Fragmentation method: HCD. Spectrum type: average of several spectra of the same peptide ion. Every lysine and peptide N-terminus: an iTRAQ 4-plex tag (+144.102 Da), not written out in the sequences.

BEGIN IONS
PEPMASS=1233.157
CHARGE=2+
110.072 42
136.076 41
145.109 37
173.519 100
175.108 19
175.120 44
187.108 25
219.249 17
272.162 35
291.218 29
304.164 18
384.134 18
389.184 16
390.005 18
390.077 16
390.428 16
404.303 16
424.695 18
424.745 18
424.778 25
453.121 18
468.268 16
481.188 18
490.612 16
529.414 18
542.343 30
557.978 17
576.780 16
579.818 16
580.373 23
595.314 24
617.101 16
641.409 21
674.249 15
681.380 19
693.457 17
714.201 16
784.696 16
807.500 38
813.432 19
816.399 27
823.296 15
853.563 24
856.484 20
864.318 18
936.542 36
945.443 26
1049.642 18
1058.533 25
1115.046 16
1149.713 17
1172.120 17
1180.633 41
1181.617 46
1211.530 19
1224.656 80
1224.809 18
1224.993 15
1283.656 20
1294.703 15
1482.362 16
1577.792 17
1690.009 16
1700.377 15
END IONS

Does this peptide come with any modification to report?
Negative.

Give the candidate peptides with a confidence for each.
KYINELMNLLENGLNNER (99%)

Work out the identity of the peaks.
parent-NH3++: 1224.656
y1+: 175.120
Y immonium: 136.076
b4+: 807.500
intact tag: 145.109
b5+: 936.542
y7+: 816.399
y8+: 945.443
y9+: 1058.533
b2+: 580.373
y2+: 304.164
b3+: 693.457
b8+: 1294.703

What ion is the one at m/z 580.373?
m/z 580.373 is due to b2+, that is, the first 2 residues (KY), charge 1+.

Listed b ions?
b2, b3, b4, b5 and b8.